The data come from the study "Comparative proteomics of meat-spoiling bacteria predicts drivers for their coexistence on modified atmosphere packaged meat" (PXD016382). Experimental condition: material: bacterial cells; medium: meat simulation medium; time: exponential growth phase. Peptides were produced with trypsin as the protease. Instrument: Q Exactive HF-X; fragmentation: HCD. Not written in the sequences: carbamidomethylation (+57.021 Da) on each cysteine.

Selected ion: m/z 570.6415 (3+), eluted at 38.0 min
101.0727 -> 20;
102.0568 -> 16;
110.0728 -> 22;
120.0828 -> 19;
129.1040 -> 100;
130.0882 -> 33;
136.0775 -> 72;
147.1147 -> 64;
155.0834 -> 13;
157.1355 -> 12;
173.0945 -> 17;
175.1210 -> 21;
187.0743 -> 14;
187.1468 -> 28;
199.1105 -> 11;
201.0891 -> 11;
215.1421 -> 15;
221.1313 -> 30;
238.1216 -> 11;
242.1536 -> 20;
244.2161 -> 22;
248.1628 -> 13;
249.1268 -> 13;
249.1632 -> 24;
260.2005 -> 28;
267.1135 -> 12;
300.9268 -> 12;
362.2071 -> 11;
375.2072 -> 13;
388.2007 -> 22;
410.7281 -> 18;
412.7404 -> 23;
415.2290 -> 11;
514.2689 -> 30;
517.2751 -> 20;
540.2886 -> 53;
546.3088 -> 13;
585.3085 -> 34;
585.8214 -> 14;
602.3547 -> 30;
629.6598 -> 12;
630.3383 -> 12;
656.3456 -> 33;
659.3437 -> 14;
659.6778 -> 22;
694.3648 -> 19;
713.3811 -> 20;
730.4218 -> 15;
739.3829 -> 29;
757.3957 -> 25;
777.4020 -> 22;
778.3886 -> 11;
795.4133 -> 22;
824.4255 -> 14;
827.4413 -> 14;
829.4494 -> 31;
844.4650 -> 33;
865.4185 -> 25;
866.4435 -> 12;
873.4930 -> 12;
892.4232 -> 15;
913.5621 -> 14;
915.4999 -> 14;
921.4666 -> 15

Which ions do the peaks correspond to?
  147.1147 y(1)
  260.2005 y(2)
  602.3547 y(5)
  730.4218 y(6)
  844.4650 y(7)
  915.4999 y(8)
  585.8214 y(11)++
  540.2886 b(4)
  694.3648 b(6)
  795.4133 b(7)
  866.4435 b(8)
  129.1040 y(1)-H2O
  130.0882 y(1)-NH3
  827.4413 y(7)-NH3
  777.4020 b(7)-H2O
  778.3886 b(7)-NH3
  101.0727 imm(Q)
  102.0568 imm(E)
  120.0828 imm(F)
  136.0775 imm(Y)

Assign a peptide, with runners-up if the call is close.
KTFYPGTANQNEVLK - confident

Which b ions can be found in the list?
b4, b6, b7 and b8.

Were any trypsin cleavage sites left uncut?
After K1; 1 in total.

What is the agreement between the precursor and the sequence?
The m/z calculates to 570.6334, so the error is +14.2 ppm.